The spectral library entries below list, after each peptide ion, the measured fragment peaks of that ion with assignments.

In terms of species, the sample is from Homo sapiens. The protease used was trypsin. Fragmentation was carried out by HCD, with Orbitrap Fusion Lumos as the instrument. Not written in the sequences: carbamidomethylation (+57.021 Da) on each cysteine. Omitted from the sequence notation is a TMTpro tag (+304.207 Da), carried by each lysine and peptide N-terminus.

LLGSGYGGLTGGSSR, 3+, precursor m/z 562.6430
119.049 [4]
136.075 [100] [imm. Y]
143.118 [3]
158.092 [3] [y(1)-NH3]
175.118 [9] [y(1)]
178.407 [44]
193.097 [11] [internal GY-CO]
215.138 [3] [internal LT]
221.092 [3] [internal GY]
240.134 [3]
245.124 [4] [y(2)-NH3]
262.151 [3] [y(2)]
272.160 [2] [internal GLT]
278.113 [6] [internal GYG]
282.640 [3] [y(6)^2]
305.214 [4] [whole tag]
329.181 [4] [internal GGLT]
329.216 [10]
330.177 [3] [y(7)-H2O^2]
343.729 [3]
349.182 [4] [y(3)]
357.727 [10]
358.687 [6] [y(8)-H2O^2]
387.198 [4] [y(9)-H2O^2]
389.177 [3] [y(4)-NH3]
390.303 [9] [a(1)]
406.204 [16] [y(4)]
418.298 [47] [b(1)]
425.261 [6]
446.198 [5] [y(5)-NH3]
448.264 [3]
463.225 [71] [y(5)]
467.769 [4]
476.774 [3]
491.287 [4]
496.280 [3]
520.246 [5]
531.382 [32] [b(2)]
546.262 [6] [y(6)-H2O]
547.246 [4] [y(6)-NH3]
564.273 [99] [y(6)]
574.257 [3]
588.404 [22] [b(3)]
647.440 [6] [a(4)]
657.425 [6] [b(4)-H2O]
675.436 [24] [b(4)]
677.357 [15] [y(7)]
704.462 [4] [a(5)]
714.447 [16] [b(5)-H2O]
716.367 [3] [y(8)-H2O]
731.456 [5]
732.457 [95] [b(5)]
734.378 [33] [y(8)]
773.389 [12] [y(9)-H2O]
774.383 [3]
791.399 [83] [y(9)]
867.525 [9] [a(6)]
895.521 [11] [b(6)]
952.542 [11] [b(7)]
954.462 [7] [y(10)]
981.568 [3] [a(8)]
991.552 [2] [b(8)-H2O]
1009.563 [43] [b(8)]
1011.484 [4] [y(11)]
Conf.: confident